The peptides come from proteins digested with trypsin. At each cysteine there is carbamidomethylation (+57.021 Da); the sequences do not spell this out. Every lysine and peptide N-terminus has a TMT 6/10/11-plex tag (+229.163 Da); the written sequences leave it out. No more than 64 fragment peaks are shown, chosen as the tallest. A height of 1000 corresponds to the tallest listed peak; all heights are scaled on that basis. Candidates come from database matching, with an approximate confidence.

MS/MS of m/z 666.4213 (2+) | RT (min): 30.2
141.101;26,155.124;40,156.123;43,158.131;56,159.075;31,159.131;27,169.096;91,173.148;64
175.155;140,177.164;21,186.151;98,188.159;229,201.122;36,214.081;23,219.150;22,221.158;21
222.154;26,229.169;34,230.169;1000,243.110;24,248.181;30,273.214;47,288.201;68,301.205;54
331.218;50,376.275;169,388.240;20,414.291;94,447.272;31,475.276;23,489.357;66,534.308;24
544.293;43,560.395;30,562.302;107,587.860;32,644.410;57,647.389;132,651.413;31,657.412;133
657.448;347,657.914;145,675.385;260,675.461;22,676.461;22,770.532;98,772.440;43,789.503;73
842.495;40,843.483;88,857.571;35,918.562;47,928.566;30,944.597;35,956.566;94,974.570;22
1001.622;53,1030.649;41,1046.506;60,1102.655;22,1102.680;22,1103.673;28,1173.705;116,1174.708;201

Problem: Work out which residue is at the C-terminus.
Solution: K, lysine.

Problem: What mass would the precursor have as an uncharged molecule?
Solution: 1330.828 Da, the result of (m/z minus 1.00728) times 2.

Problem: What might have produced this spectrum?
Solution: TGSSLPAIK (99%)

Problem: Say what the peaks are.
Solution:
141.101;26 ?,155.124;40 ?,156.123;43 ?,158.131;56 ?,159.075;31 ?,159.131;27 ?,169.096;91 ?,173.148;64 ?
175.155;140 ?,177.164;21 ?,186.151;98 ?,188.159;229 ?,201.122;36 ?,214.081;23 ?,219.150;22 ?,221.158;21 ?
222.154;26 ?,229.169;34 ?,230.169;1000 intact tag,243.110;24 ?,248.181;30 ?,273.214;47 ?,288.201;68 ?,301.205;54 ?
331.218;50 b1,376.275;169 y1,388.240;20 b2,414.291;94 ?,447.272;31 a3,475.276;23 b3,489.357;66 y2,534.308;24 a4
544.293;43 b4-H2O,560.395;30 y3,562.302;107 b4,587.860;32 ?,644.410;57 ?,647.389;132 a5,651.413;31 ?,657.412;133 precursor-H2O++
657.448;347 y4,657.914;145 precursor-NH3++,675.385;260 b5,675.461;22 ?,676.461;22 ?,770.532;98 y5,772.440;43 b6,789.503;73 ?
842.495;40 ?,843.483;88 b7,857.571;35 y6,918.562;47 ?,928.566;30 a8,944.597;35 y7,956.566;94 b8,974.570;22 ?
1001.622;53 y8,1030.649;41 ?,1046.506;60 ?,1102.655;22 ?,1102.680;22 ?,1103.673;28 ?,1173.705;116 ?,1174.708;201 ?
Another precursor seems to contribute: ALQNSVLK (2+), giving b2 (414.291), y4 (675.461), y5 (789.503), b6 (842.495), y7 (1030.649)